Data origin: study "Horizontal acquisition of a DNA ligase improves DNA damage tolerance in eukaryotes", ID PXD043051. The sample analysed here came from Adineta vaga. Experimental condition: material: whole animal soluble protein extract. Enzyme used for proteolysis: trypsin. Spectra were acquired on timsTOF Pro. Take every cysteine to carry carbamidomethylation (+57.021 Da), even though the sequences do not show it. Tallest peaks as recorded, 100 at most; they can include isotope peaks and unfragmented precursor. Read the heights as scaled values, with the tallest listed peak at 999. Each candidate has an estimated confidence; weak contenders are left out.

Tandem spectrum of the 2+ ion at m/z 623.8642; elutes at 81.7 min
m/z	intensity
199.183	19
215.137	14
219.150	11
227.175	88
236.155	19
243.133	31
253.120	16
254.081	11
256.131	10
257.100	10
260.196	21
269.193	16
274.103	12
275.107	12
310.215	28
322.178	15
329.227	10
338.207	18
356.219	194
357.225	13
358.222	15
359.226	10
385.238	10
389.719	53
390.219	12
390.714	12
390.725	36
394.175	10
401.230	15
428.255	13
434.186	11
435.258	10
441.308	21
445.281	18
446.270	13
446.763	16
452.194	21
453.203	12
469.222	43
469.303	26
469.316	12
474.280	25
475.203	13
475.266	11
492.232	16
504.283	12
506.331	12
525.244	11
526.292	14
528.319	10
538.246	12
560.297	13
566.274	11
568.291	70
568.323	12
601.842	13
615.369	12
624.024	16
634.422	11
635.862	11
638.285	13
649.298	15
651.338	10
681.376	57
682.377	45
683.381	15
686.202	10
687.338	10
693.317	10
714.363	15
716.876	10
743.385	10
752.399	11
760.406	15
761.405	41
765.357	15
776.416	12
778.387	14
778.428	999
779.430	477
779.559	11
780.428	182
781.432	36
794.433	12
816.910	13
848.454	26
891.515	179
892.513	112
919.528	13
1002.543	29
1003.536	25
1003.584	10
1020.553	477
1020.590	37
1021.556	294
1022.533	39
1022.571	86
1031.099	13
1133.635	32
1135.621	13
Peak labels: 469.222 is y(3), 568.291 is y(4), 681.376 is y(5), 778.428 is y(6), 389.719 is y(6)++, 891.515 is y(7), 1020.553 is y(8), 1133.635 is y(9), 227.175 is b(2), 356.219 is b(3), 469.303 is b(4), 452.194 is y(3)-NH3, 761.405 is y(6)-NH3, 1002.543 is y(8)-H2O, 338.207 is b(3)-H2O, 199.183 is a(2), 441.308 is a(4), 215.137 is int. IE-CO, 243.133 is int. IE, 310.215 is int. PLV, 357.225 is b(3) iso1, 390.219 is y(6)++ iso1, 682.377 is y(5) iso1, 683.381 is y(5) iso2, 779.430 is y(6) iso1, 780.428 is y(6) iso2, 781.432 is y(6) iso3, 892.513 is y(7) iso1, 1021.556 is y(8) iso1
Match: LIELPLVYMR, very high, 99%
Modified residues: none; Theoretical neutral mass: 1245.7155 Da; Error: -1.3 ppm; Bonds covered: 7 of 9